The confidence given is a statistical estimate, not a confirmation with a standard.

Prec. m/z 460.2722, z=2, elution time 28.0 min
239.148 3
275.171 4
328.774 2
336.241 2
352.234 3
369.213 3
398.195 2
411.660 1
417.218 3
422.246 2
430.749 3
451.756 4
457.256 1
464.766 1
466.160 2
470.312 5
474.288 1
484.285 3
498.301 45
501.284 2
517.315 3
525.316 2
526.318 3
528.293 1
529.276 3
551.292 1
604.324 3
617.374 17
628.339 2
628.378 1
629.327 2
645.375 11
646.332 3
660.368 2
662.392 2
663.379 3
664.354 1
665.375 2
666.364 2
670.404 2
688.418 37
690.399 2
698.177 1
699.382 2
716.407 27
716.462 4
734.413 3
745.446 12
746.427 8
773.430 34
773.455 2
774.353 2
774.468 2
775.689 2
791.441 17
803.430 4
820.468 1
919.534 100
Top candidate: VRIEFAGK - 0.99
Mass error: +1.2 ppm; Matched intensity: 72%; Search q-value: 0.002; Order not fixed by the main ion series: none
Peak assignments: 919.534 is parent; 498.301 is b4; 688.418 is a6; 773.430 is b7; 716.407 is b6; 617.374 is a5; 645.375 is b5; 470.312 is a4; 803.430 is y7-NH3; 451.756 is parent-NH3²⁺; 275.171 is y3; 352.234 is b3-NH3; 239.148 is b2-NH3; 422.246 is y4; 628.339 is b5-NH3; 699.382 is b6-NH3; 551.292 is y5; 820.468 is y7; 664.354 is y6

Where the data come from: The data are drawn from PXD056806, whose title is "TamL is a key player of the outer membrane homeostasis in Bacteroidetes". Taxonomy: Flavobacterium johnsoniae. Sample details: medium: CYE medium. Enzyme used for proteolysis: trypsin. Spectra from timsTOF Pro.